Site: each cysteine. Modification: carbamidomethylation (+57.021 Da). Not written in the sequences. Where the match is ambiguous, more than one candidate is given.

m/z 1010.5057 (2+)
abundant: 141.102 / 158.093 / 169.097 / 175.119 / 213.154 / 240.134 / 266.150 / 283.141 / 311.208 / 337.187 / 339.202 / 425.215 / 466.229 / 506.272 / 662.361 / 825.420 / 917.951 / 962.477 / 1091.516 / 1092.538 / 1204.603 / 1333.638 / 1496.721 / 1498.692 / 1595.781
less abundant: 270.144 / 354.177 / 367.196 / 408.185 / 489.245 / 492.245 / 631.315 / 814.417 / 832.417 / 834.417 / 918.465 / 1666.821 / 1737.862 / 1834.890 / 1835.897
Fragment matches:
141.10 int AP-CO
158.09 a2
169.10 int AP
175.12 y1
240.13 int APA
283.14 b3
339.20 int PAAV
354.18 b4
408.19 b5-NH3
425.22 b5
489.25 y4-NH3
506.27 y4
662.36 y6
825.42 y7
917.95 y16 2+
962.48 y8
1091.52 y9
1204.60 y10
1333.64 y11
1496.72 y12
1595.78 y13
1666.82 y14
1737.86 y15
1834.89 y16
1835.90 y16 13C
Ranking:
#1 NAPAAVYELEHYGVPFSR, high
Modifications: none; Precursor mass error: +5.8 ppm; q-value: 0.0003; Precursor neutral mass: 2018.997 Da

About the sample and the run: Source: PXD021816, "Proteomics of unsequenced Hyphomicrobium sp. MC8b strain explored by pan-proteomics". The analysed material came from Hyphomicrobium sp. MC8b. Sample details: strain: MC8b; material: cells; medium: mineral minimal medium; time: exponential phase; genome: PRJEB40967. Enzyme: trypsin. Analysis was carried out on Q Exactive HF.